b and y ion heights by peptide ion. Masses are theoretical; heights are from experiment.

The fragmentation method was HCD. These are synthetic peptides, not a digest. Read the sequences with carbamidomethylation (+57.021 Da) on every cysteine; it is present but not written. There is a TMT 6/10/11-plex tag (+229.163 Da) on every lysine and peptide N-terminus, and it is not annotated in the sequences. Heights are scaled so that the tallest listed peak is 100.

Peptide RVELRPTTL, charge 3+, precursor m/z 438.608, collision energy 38
132.102	100	y1
193.639	70	b1++
233.150	56	y2
243.174	4	b2++
307.695	93	b3++
364.237	37	b4++
431.250	19	y4
442.287	26	b5++
485.340	4	b2
541.338	11	b7++
587.351	33	y5
614.382	11	b3
700.435	33	y6
727.466	11	b4
829.478	15	y7
928.546	15	y8

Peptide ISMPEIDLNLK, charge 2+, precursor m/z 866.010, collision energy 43
343.254	61	b1
376.276	51	y1
430.286	100	b2
489.360	24	y2
561.327	32	b3
603.403	15	y3
658.380	2	b4
716.487	19	y4
787.422	14	b5
831.514	8	y5
900.506	3	b6
944.598	3	y6
1015.533	11	b7
1073.640	1	y7
1128.617	2	b8
1170.693	7	y8
1242.660	1	b9

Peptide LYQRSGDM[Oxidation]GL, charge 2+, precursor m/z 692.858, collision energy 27
336.159	3	y3
343.254	11	b1
439.258	1	b5++
506.318	2	b2
525.282	100	b7++
595.239	1	y6
598.800	7	b8++
627.311	4	b9++
634.376	3	b3
751.340	2	y7
790.477	1	b4
879.399	1	y8
1042.462	5	y9
1049.558	2	b7

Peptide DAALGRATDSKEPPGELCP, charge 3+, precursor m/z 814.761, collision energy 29
116.071	17	y1
276.101	24	y2
345.197	12	b1
407.243	7	b6++
493.285	2	b8++
550.799	98	b9++
672.302	5	y6
769.355	55	y7
772.943	10	b11++
837.465	100	b12++
885.991	5	b13++
963.028	5	b15++
1027.550	43	b16++
1049.544	12	y18++
1084.092	26	b17++
1100.590	7	b9
1164.107	10	b18++
1342.687	10	y10

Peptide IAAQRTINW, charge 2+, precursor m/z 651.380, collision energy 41
205.097	16	y1
319.140	14	y2
343.254	57	b1
385.248	37	b5++
414.291	67	b2
435.772	17	b6++
485.328	86	b3
492.314	14	b7++
549.335	22	b8++
613.387	66	b4
689.373	11	y5
817.432	5	y6
870.536	6	b6
888.469	18	y7
959.506	100	y8

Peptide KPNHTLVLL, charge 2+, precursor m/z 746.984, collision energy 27
468.295	6	b4++
518.819	17	b5++
575.361	44	b6++
587.428	8	b1
624.895	100	b7++
681.437	67	b8++
798.524	1	b3
906.541	2	y8
935.583	2	b4